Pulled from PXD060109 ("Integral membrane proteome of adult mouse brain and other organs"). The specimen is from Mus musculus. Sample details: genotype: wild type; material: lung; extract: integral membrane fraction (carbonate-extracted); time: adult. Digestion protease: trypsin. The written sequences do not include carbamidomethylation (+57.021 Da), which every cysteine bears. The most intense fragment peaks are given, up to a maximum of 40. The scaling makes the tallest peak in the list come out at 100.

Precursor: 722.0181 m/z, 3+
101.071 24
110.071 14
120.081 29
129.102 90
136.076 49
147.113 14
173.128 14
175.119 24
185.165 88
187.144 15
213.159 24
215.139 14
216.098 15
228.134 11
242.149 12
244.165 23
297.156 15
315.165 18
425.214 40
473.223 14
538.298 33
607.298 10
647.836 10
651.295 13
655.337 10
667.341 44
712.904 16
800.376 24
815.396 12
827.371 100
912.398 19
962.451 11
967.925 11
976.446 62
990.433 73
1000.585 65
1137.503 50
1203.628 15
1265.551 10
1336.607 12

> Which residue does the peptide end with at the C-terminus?
R (arginine).

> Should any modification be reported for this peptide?
None to report.

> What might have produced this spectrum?
LVKEDKDAQFYCELSYR (very strong)

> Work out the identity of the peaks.
m/z 101.071: immonium Q
m/z 120.081: immonium F
m/z 136.076: immonium Y
m/z 175.119: y1
m/z 185.165: a2
m/z 213.159: b2
m/z 315.165: int KDA
m/z 425.214: y3
m/z 538.298: y4
m/z 651.295: y15 3+
m/z 667.341: y5
m/z 827.371: y6
m/z 912.398: y14 2+
m/z 967.925: y15-NH3 2+
m/z 976.446: y15 2+
m/z 990.433: y7
m/z 1137.503: y8
m/z 1265.551: y9
m/z 1336.607: y10